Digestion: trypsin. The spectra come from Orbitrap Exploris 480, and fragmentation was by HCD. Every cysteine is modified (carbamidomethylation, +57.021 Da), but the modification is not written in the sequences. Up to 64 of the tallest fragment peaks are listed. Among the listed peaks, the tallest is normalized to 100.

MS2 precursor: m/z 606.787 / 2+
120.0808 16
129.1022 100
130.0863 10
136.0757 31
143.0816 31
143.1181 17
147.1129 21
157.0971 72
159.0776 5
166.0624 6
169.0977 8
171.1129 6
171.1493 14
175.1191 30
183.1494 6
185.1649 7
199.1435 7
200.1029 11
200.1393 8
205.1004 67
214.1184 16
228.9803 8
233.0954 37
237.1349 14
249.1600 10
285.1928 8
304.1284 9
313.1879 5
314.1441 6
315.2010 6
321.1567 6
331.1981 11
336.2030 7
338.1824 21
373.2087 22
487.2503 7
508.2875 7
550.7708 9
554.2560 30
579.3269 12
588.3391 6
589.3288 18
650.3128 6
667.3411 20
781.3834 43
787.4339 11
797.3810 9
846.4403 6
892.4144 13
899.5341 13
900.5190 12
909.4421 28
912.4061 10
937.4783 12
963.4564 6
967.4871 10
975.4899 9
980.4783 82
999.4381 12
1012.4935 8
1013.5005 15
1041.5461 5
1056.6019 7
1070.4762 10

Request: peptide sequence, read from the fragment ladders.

The precursor appears at m/z 606.787 with charge 2+; its neutral mass is 1211.559 Da.

y fragments, read from the C-terminus, starting with one water and one proton (19.018):
y1 147.1129: +128.0951 = K
y3 373.2087: +226.0958 = a gap consistent with E + P
y4 487.2503: +114.0416 = N
y5 650.3128: +163.0625 = Y
y6 797.3810: +147.0682 = F
y7 912.4061: +115.0251 = D
y8 999.4381: +87.0320 = S
y9 1070.4762: +71.0381 = A
From: last y ion; to: whole peptide (MH+); difference: 142.09 = possibly A + A

b-ion series, N-terminus onward, starting at 1.007 (a proton):
b2 143.0816: +142.0743 = possibly A + A
b3 214.1184: +71.0368 = A

What the steps support is (142.0743 Da)ASDFYN(226.0958 Da)K; they leave the rest open.

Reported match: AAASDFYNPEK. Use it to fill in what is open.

The gap of 142.0743 is AA, calculated 142.074.
The gap of 226.0958 is PE, calculated 226.095.
Total: 1211.546 Da calculated, 1211.559 Da from the precursor.

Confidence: 90%
Fragment ions: immonium F = 120.0808, y1-18 = 129.1022, y1-17 = 130.0863, immonium Y = 136.0757, b2 = 143.0816, y1 = 147.1129, b3 = 214.1184, y3 = 373.2087, y4 = 487.2503, y5 = 650.3128, y6 = 797.3810, y7 = 912.4061, y8 = 999.4381, y9 = 1070.4762